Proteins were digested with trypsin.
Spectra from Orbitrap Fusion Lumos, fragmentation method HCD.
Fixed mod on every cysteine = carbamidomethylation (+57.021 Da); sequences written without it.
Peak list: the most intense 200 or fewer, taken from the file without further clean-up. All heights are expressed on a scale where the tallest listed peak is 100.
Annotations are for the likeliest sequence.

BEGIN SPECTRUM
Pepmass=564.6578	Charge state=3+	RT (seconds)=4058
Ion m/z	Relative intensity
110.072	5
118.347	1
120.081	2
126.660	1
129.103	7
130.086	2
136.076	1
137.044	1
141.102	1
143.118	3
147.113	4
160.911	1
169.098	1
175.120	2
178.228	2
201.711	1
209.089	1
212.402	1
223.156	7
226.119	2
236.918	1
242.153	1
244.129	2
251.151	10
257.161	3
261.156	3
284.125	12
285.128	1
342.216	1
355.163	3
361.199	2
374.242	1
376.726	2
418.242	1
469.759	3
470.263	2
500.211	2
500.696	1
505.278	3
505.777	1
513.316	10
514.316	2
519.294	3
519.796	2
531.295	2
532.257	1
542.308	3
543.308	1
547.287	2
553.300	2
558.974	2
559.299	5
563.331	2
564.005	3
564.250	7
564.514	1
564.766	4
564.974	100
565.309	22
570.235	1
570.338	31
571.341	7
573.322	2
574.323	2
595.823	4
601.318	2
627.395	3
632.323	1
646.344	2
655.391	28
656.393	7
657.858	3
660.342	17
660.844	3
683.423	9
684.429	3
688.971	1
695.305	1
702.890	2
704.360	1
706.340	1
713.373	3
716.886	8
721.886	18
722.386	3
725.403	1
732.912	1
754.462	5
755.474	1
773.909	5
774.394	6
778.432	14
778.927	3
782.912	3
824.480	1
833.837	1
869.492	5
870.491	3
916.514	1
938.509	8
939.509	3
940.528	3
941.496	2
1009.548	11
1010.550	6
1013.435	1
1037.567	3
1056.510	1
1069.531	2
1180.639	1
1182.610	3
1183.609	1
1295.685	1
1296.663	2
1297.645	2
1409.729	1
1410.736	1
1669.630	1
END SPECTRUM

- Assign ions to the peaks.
  175.120 → y1 +R
513.316 → y4 +PLQ
257.161 → y4²⁺
570.338 → y5 +G
683.423 → y6 +L
342.216 → y6²⁺
754.462 → y7 +A
869.492 → y8 +D
940.528 → y9 +A
519.294 → y10²⁺ +P
542.308 → b5
655.391 → b6 +L
376.726 → b7²⁺ +P
938.509 → b9 +AD
469.759 → b9²⁺
1009.548 → b10 +A
505.278 → b10²⁺
553.300 → b11-NH3²⁺
514.316 → a5
627.395 → a6
141.102 → int(PA-CO)
169.098 → int(PA)
242.153 → int(LQ)
284.125 → int(PAD)
355.163 → int(PADA)
285.128 → int(PAD) isotope
470.263 → b9²⁺ isotope
505.777 → b10²⁺ isotope
519.796 → y10²⁺ isotope
543.308 → b5 isotope
571.341 → y5 isotope
656.393 → b6 isotope
684.429 → y6 isotope
870.491 → y8 isotope
939.509 → b9 isotope
1010.550 → b10 isotope

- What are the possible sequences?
  NRLSALPADALGPLQR, probability 99%

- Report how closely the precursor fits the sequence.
  The theoretical value, m/z 564.6566, yields a relative error of +2.2 ppm.

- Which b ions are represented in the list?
  b5, b6, b7, b9 and b10.